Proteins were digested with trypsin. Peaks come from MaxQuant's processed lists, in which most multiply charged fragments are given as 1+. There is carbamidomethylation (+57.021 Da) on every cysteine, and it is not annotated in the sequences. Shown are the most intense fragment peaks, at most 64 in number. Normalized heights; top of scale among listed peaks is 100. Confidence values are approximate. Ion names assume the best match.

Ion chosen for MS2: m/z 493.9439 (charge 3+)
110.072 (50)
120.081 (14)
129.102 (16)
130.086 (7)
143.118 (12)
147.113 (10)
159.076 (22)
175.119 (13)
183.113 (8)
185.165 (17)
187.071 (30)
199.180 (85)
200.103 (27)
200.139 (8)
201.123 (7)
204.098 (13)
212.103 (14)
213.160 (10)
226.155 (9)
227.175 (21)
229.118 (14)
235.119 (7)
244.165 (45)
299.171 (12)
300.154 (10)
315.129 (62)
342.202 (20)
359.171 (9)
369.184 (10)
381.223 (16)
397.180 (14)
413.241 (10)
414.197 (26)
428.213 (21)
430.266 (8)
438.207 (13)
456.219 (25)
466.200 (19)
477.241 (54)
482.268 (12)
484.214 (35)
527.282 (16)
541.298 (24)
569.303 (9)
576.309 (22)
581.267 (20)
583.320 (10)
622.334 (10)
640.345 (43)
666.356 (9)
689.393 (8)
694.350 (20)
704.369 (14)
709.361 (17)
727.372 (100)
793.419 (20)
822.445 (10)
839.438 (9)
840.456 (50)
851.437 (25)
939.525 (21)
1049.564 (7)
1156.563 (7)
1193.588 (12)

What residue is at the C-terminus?
Lysine (K).

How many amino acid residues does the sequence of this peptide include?
14 residues.

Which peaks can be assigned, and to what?
- 147.11: y1+
- 244.17: y2+
- 381.22: y3+
- 482.27: y4+
- 583.32: y5+
- 640.35: y6+
- 727.37: y7+
- 840.46: y8+
- 939.53: y9+
- 227.18: b2+
- 342.20: b3+
- 413.24: b4+
- 541.30: b5+
- 129.10: y1-H2O+
- 130.09: y1-NH3+
- 226.16: y2-H2O+
- 622.33: y6-H2O+
- 709.36: y7-H2O+
- 822.45: y8-H2O+
- 1049.56: y10-H2O+
- 199.18: a2+
- 159.08: int GT
- 183.11: int LS-H2O
- 185.17: int VL-CO
- 187.07: int DA
- 200.10: int AQ
- 201.12: int LS
- 213.16: int VL
- 229.12: int LD
- 235.12: int HP
- 299.17: int AQV
- 300.15: int LDA
- 315.13: int DAQ
- 397.18: int GTTH
- 414.20: int DAQV
- 428.21: int LDAQ
- 110.07: immonium H

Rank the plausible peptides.
LLDAQVLSGTTHPK
ID confidence: 0.99

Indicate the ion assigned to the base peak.
The peak at m/z 727.372 belongs to y7+, i.e. the last 7 residues (SGTTHPK), charge 1+.